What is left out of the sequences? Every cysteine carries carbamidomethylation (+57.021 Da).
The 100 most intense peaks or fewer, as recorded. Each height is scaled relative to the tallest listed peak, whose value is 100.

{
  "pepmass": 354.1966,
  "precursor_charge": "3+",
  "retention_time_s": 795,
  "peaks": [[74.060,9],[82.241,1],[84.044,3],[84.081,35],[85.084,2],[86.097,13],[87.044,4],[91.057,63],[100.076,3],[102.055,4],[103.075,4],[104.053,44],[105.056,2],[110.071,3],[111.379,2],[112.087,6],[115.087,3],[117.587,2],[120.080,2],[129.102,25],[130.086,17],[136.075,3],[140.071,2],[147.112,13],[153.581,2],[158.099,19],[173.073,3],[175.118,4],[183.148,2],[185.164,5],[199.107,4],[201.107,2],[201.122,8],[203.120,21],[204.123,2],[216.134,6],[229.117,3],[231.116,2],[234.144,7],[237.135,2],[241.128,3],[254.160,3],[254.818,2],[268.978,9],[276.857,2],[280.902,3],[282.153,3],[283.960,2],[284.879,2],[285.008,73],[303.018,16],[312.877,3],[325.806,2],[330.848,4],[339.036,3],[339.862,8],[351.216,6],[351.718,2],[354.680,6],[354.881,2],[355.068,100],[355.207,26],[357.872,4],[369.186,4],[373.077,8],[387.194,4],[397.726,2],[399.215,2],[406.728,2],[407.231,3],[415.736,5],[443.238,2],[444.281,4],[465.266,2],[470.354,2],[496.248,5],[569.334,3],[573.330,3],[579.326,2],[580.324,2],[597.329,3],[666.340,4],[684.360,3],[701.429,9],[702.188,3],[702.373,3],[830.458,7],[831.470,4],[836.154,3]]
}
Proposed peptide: MVETRPLSK [high, 99%]
Chemical formula: C45H81N13O14S
Theoretical neutral mass: 1059.5747 Da
Explained intensity: 39%
Cleavages seen: 6 of 8
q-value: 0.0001
From protein: Small ribosomal subunit protein uS17 (rpsQ, A0A0K2G9L5)
Protein positions: 63-71
Organism: Nitrospira moscoviensis
Residues whose order the peaks leave open: T4-R5, P6-L7
Peak identities: 74.060 is y(1)^2, 84.044 is immonium E-18, 84.081 is immonium K-17, 85.084 is immonium K-17 M+1, 86.097 is immonium L/I, 102.055 is immonium E, 104.053 is immonium M, 105.056 is immonium M M+1, 112.087 is immonium R-17, 129.102 is y(1)-18, 130.086 is y(1)-17, 147.112 is y(1), 203.120 is a(2), 204.123 is a(2) M+1, 216.134 is y(2)-18, 231.116 is b(2), 234.144 is y(2), 351.216 is y(6)^2, 351.718 is y(6)^2 M+1, 355.207 is int(TRP), 369.186 is int(ETR-18), 387.194 is int(ETR), 406.728 is y(7)-18^2, 407.231 is y(7)-17^2, 415.736 is y(7)^2, 444.281 is y(4), 465.266 is y(8)^2, 701.429 is y(6), 830.458 is y(7)

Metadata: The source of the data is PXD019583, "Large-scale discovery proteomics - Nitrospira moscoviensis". Sample source (organism): Nitrospira moscoviensis. The sample: run type: fraction series; strain: M-1; genome: NZ_CP011801.1; material: cells; medium: NOB mineral salts medium with nitrite; setting: membrane bioreactor, steady state; extract: soluble protein fraction, high pH reversed-phase fractionated; fraction: high pH fraction 4. The sample was digested using trypsin. MS instrument: Q Exactive.